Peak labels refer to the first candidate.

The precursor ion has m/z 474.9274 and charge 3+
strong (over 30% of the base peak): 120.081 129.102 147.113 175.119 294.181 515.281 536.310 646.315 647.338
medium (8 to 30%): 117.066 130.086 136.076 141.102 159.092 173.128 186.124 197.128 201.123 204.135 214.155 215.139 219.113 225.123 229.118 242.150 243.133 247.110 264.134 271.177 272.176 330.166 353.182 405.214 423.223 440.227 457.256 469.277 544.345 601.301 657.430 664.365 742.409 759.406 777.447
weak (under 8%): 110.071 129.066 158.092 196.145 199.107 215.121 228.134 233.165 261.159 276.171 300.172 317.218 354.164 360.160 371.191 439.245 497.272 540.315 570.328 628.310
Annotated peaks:
120.081,Imm-F
129.102,y_1-H2O
130.086,y_1-NH3
147.113,y_1
186.124,b_1
197.128,internal-TI-H2O
201.123,internal-ID-CO
214.155,internal-LQ-CO
215.139,internal-TI
225.123,internal-IE-H2O
229.118,internal-ID
242.150,internal-LQ
243.133,internal-IE
276.171,y_2-H2O
294.181,y_2
330.166,internal-TID
353.182,internal-QIE-H2O
360.160,internal-IDM
371.191,internal-QIE
405.214,y_3-H2O
423.223,y_3
497.272,b_4-H2O
515.281,b_4
536.310,y_4
628.310,b_5-H2O
647.338,y_5-NH3
664.365,y_5
759.406,b_6
777.447,y_6
Peptide: (+57.02)-KTIDMLQIEFK (prob. 0.80); alternatively K(+57.02)TIDMLQIEFK (prob. 0.10)
Protein's organism: Bos taurus
Precursor neutral mass: 1421.760 Da

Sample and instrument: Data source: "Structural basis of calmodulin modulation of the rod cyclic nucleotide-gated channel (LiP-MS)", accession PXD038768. Sampled organism(s): Bos taurus. Recorded for this sample: material: rod outer segment membranes. Digestion was done with trypsin. MS2 spectra: HCD, acquired on Orbitrap Exploris 480.